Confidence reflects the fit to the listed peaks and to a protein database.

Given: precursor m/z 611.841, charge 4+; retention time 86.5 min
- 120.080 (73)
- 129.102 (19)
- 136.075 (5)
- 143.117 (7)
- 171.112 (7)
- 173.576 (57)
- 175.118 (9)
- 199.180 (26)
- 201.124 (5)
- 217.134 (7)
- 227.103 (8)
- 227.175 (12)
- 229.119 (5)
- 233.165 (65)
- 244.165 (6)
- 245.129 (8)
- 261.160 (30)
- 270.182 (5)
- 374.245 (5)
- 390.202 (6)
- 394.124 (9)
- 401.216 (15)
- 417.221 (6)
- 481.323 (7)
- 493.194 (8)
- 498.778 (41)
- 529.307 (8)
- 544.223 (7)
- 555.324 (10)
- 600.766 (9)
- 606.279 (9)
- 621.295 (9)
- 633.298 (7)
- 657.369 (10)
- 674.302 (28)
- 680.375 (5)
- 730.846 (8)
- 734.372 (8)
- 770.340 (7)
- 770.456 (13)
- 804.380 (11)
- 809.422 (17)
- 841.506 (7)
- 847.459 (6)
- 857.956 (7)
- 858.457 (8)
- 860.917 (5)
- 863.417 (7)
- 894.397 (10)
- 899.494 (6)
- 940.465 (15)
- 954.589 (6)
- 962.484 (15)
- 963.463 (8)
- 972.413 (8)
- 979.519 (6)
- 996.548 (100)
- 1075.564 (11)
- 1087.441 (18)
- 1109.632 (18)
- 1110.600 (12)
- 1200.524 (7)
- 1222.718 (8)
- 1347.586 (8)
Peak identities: {"120.080": "imm F", "175.118": "y1", "199.180": "internal IL-28", "201.124": "internal EV-28", "217.134": "internal PF-28", "227.103": "internal PE", "227.175": "internal IL", "229.119": "internal EV", "233.165": "a2", "245.129": "internal PF", "261.160": "b2", "390.202": "b3", "394.124": "internal PFC[Methylthio]", "401.216": "y3", "493.194": "internal PFC[Methylthio]V", "498.778": "y8^2", "529.307": "y4", "555.324": "y9^2", "606.279": "internal PFC[Methylthio]VI", "657.369": "y5", "770.456": "y6", "809.422": "y13^2", "857.956": "y14^2", "858.457": "y14^2 M+1", "899.494": "y7", "979.519": "y8-17", "996.548": "y8", "1109.632": "y9", "1222.718": "y10"}
Proposed peptide: FLEVIKPFC[Methylthio]VILPEIQKPER
Certainty: secure
Next best: n/a
Mods: methylthio (MMTS) blocking on C9; Chemical formula: C115H186N26O28S2; Monoisotopic mass: 2443.3371 Da; Intensity explained: 60%; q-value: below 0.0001; Protein match: Protein transport protein Sec61 subunit alpha isoform 1 (Sec61a1, P61620); Position in protein: 5-24; Observed mass: 2443.335 Da; Residues whose order the peaks leave open: F1-L2, V4-K6, F8-V10, P18-E19

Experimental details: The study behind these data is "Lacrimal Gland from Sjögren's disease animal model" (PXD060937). The sample material stems from Mus musculus. The study compares the lacrimal gland proteome of a mouse model of Sjögren's disease and aqueous-deficient dry eye with wild-type control mice. Lacrimal glands from 38-week-old male NOD-derived NOR/LtJ mice and age- and sex-matched BALB/c controls were analysed by label-free quantitative proteomics. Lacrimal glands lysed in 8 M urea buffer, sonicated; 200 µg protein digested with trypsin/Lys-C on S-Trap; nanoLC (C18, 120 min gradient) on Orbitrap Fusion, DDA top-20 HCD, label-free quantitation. Experimental condition: material: lacrimal gland; strain: BALB/c; health: healthy control; time: 38 weeks of age; extract: urea lysate, S-Trap tryptic digest. Digested with trypsin. How were the spectra acquired? On Orbitrap Fusion ETD, using HCD.